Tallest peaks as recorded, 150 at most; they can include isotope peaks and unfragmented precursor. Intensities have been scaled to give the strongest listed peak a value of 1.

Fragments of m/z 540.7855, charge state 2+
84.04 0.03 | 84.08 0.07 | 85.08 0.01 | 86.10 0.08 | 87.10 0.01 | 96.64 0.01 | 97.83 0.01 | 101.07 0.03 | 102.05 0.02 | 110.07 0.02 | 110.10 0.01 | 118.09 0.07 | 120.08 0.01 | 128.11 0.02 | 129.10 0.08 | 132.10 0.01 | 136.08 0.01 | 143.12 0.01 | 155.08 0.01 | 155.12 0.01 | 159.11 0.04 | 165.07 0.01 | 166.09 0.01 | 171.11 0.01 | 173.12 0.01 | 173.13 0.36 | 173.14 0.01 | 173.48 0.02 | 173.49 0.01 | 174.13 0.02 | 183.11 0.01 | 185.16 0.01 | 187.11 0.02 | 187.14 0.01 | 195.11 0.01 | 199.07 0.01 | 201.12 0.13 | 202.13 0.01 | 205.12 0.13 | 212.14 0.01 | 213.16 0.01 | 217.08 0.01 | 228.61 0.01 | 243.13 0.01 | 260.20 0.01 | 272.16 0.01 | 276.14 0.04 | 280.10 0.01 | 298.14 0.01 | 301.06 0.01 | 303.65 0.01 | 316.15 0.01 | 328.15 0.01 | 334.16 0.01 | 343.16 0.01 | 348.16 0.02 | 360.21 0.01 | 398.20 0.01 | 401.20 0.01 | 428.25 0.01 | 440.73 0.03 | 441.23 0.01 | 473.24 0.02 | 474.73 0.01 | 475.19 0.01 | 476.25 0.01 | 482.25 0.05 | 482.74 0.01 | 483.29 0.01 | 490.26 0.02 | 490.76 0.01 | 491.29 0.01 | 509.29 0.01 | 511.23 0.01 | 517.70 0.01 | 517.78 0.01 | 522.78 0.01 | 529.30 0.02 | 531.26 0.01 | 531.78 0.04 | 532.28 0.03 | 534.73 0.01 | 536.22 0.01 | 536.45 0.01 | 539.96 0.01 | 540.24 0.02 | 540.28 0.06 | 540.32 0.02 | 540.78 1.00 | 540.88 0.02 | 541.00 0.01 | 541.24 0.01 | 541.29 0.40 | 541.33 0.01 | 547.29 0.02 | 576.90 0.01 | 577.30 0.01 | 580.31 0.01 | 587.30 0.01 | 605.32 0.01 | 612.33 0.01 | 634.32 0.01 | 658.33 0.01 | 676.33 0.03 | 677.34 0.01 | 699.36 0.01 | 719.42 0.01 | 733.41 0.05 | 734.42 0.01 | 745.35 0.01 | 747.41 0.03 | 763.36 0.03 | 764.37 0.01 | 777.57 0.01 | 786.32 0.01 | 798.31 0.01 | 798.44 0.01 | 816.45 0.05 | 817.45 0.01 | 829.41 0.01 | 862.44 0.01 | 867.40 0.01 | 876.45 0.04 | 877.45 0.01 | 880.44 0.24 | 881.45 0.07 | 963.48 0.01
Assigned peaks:
84.04,imm E-H2O
84.08,imm K-NH3
85.08,imm K-NH3+i
86.10,imm L/I
87.10,imm L/I+i
102.05,imm E
118.09,y(1)
143.12,internal GL-CO
171.11,internal GL
173.13,a(2)
183.11,b(2)-H2O
187.11,y(2)-H2O
199.07,internal ES-H2O
201.12,b(2)
202.13,b(2)+i
205.12,y(2)
217.08,internal ES
243.13,internal LE
272.16,internal TGL
276.14,internal M(ox)K
316.15,y(3)-H2O
334.16,y(3)
348.16,b(3)
401.20,internal TGLE
440.73,y(8)²⁺
441.23,y(8)²⁺+i
473.24,b(9)-H2O²⁺
476.25,b(4)
482.25,b(9)²⁺
482.74,b(9)²⁺+i
490.26,y(9)²⁺
490.76,y(9)²⁺+i
531.78,precursor-H2O²⁺
532.28,precursor-H2O²⁺+i
540.78,precursor²⁺
577.30,b(5)
587.30,y(6)-H2O
605.32,y(6)
634.32,b(6)
719.42,a(7)
733.41,y(7)
734.42,y(7)+i
747.41,b(7)
816.45,y(8)-CH4SO
817.45,y(8)-CH4SO+i
862.44,y(8)-H2O
876.45,b(8)
877.45,b(8)+i
880.44,y(8)
881.45,y(8)+i
963.48,b(9)
Assignment: TVM(ox)KTGLESV [firm]
Modifications: oxidation on M3
Molecular formula: C45H81N11O17S
Theoretical neutral mass: 1079.5533 Da
Precursor mass error: +2.9 ppm
Share of listed intensity explained: 69%
Cleavages seen: 9 of 9
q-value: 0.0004
Organism: Homo sapiens
Observed mass: 1079.556 Da

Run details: The sample is from Homo sapiens. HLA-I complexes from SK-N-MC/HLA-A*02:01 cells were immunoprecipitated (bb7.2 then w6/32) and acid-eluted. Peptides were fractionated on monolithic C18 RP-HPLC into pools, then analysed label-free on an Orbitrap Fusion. The peptides were not produced by a protease digestion step. Instrument = Orbitrap Fusion; fragmentation = HCD.